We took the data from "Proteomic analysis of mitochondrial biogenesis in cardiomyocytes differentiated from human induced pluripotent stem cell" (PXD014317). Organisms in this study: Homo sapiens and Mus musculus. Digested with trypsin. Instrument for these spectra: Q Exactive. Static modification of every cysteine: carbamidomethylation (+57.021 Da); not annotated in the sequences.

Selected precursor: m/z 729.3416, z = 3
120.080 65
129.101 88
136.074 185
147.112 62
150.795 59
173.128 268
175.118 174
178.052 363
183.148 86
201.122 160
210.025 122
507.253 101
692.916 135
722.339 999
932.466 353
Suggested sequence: SLAGQYSCTATNPIGSASSSAR (confidence 60%)
Measured neutral mass: 2185.003 Da
Annotated peaks:
- 136.074: imm Y
- 173.128: a_2
- 175.118: y_1
- 201.122: b_2
- 507.253: y_5
- 722.339: y_8
- 932.466: y_10